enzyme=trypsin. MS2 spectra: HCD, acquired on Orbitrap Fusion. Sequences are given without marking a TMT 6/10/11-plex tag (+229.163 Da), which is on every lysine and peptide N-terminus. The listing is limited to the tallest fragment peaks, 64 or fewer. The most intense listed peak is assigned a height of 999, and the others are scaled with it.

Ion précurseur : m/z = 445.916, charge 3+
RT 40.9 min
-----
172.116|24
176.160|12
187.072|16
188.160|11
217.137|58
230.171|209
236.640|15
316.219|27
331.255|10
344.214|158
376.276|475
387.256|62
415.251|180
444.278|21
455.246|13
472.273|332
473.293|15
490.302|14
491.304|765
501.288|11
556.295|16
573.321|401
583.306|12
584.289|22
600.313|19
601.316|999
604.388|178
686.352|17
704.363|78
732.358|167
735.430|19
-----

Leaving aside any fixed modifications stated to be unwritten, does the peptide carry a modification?
No modifications to list.

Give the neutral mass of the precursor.
The value is 1334.726 Da, the product of (m/z − 1.00728) and 3.

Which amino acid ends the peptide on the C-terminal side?
Lysine (K)

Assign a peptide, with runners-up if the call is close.
1) NAGEMIDK (high, 99%)

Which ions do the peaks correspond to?
601.316 is b4, 491.304 is y2, 376.276 is y1, 573.321 is a4, 472.273 is b3, 230.171 is whole tag, 415.251 is b2, 604.388 is y3, 732.358 is b5, 344.214 is b1, 704.363 is a5, 387.256 is a2, 316.219 is a1, 584.289 is b4-NH3, 444.278 is a3, 735.430 is y4, 187.072 is internal-GE, 473.293 is y2-H2O, 455.246 is b3-NH3, 583.306 is b4-H2O

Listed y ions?
y1, y2, y3 and y4.

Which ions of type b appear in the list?
b1, b2, b3, b4 and b5.

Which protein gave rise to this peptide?
ATP synthase subunit gamma, mitochondrial (ATPsyngamma, O01666), residues 262 to 269.